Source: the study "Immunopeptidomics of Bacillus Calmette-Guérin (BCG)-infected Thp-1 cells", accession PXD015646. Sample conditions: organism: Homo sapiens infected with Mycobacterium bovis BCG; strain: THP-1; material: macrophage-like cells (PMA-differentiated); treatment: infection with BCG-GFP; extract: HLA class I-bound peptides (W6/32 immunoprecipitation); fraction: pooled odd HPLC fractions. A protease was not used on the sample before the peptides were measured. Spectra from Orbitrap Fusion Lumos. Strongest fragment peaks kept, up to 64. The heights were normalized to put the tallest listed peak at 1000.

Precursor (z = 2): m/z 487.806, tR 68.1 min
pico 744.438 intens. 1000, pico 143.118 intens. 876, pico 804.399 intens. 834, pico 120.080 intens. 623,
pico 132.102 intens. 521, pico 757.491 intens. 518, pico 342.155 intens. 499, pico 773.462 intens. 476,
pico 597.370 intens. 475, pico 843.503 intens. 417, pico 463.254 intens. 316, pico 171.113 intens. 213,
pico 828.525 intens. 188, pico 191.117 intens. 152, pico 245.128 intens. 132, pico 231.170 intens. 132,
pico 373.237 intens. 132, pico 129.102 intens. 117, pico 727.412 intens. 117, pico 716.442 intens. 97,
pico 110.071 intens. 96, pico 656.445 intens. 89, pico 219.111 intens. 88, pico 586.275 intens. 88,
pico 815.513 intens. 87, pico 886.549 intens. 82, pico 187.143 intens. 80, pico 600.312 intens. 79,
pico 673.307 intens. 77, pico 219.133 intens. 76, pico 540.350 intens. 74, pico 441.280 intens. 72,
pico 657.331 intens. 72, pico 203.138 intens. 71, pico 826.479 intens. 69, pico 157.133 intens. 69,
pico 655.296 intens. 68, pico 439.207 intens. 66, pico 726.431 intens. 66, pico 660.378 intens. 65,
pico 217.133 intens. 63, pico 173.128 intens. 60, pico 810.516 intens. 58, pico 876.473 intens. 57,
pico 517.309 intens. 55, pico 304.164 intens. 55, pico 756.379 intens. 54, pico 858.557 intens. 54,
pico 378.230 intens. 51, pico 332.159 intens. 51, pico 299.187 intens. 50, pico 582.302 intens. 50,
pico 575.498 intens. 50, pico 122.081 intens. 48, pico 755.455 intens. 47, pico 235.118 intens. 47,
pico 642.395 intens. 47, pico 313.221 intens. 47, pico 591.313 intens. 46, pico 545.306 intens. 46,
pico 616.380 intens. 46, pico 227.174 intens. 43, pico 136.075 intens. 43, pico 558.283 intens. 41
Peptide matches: {"KAIQVGFVL": "firm"}
Calculated monoisotopic mass: 973.5961 Da | Bond coverage: 6 of 8 | Source protein: Amyloid protein-binding protein 2 (APPBP2, Q92624) | Protein positions: 118-126 | Stretches of unproven order: K1-I3
Peak assignments:
- b7, 744.438
- immonium F, 120.080
- y1, 132.102
- b6, 597.370
- b8, 843.503
- y2, 231.170
- b7-NH3, 727.412
- a7, 716.442
- a8, 815.513
- b5, 540.350
- b4, 441.280
- b8-NH3, 826.479
- b7-H2O, 726.431
- internal VGF, 304.164
- b6++, 299.187
- b3, 313.221
Probable second peptide in the scan: AVFGHPFSL (2+, m/z 487.76): b2 171.113, y2 219.133, y4 463.254, y5 600.312, y6 657.331, b7 756.379, y7 804.399